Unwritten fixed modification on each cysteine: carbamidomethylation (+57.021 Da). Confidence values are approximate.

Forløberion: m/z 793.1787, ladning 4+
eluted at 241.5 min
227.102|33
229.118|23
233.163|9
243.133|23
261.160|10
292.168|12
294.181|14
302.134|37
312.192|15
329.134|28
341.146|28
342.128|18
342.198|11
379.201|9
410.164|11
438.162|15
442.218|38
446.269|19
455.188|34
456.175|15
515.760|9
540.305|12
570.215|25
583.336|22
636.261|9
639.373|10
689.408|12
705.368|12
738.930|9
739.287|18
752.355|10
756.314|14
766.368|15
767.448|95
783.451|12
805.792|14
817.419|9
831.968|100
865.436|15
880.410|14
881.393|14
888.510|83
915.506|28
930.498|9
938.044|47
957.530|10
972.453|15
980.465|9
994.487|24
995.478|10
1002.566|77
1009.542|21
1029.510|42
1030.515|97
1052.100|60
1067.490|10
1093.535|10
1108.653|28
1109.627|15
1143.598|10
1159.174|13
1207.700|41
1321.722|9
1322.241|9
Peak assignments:
ion	m/z
internal PE	227.102
internal VE	229.118
internal LE	243.133
y5 2+	292.168
internal PTL-H2O	294.181
b3	302.134
internal PTL	312.192
internal PEN	341.146
internal DPE	342.128
y4	446.269
internal PENN	455.188
internal DPEN	456.175
internal PTLVE	540.305
y5	583.336
internal PTLVEV	639.373
y12 2+	689.408
y13 2+	738.930
b7-NH3	739.287
b7	756.314
y14 2+	767.448
y7	783.451
y15 2+	831.968
y16 2+	888.510
y17 2+	938.044
y18 2+	1002.566
y9	1009.542
y19 2+	1052.100
b10	1067.490
y20 2+	1108.653
y21 2+	1159.174
y22 2+	1207.700
y24 2+	1321.722
Interpretation: SVDPENNPTLVEVLEGVVRLPETVHTAVR (very high)
Monoisotopic mass: 3168.6779 Da
Mass error: +2.5 ppm
Protein match: Transportin-3 (TNPO3, Q9Y5L0)
Species: Homo sapiens
Precursor neutral mass: 3168.686 Da

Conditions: Sample organism: Homo sapiens. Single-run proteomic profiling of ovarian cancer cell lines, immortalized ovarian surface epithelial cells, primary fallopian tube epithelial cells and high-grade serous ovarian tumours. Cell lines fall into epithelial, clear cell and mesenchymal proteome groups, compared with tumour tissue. Sample conditions: material: cell line; strain: OVKATE. Protease: trypsin. The spectra were recorded with HCD fragmentation.